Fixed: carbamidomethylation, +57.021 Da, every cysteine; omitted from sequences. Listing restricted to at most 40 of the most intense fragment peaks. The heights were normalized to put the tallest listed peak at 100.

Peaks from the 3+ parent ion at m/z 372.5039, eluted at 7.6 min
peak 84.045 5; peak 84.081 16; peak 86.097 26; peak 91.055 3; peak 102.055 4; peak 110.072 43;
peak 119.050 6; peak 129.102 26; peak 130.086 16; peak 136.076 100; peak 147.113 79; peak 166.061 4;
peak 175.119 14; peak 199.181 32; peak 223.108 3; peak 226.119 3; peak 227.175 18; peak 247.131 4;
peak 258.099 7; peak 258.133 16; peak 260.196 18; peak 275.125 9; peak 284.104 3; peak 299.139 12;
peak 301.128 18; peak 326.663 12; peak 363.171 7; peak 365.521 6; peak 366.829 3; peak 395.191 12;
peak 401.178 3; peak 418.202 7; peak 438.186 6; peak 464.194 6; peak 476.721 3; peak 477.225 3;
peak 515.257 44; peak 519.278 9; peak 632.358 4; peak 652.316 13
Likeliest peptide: YYHHPQDR
Conf.: 90%
Could also be: none
Formula: C50H66N16O14 | Theoretical neutral mass: 1114.4944 Da | Cleavages seen: 6 of 7 | Source protein: Heterogeneous nuclear ribonucleoprotein U-like protein 2 (HNRNPUL2, Q1KMD3) | Residues: 726-733 | Species: Homo sapiens | Measured neutral mass: 1114.490 Da
Ions assigned: immonium Q-NH3 = 84.045; immonium H = 110.072; immonium Y = 136.076; y1 = 175.119; internal-PQ = 226.119; internal-HH-CO = 247.131; y4²⁺ = 258.133; internal-HH = 275.125; a2 = 299.139; b4²⁺ = 301.128; y5²⁺ = 326.663; parent-NH3³⁺ = 366.829; y6²⁺ = 395.191; y3-NH3 = 401.178; y3 = 418.202; internal-YHH = 438.186; b3 = 464.194; y7²⁺ = 476.721; y7²⁺ iso1 = 477.225; y4 = 515.257; y5 = 652.316

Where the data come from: The sample originates from Homo sapiens. Recorded for this sample: material: peripheral blood mononuclear cell nuclear extract; treatment: none (nuclear proteome); extract: nuclear extract, FASP digest; method: label-free, SAX fractionation; fraction: SAX pH 8. Ion dissociation was performed by HCD.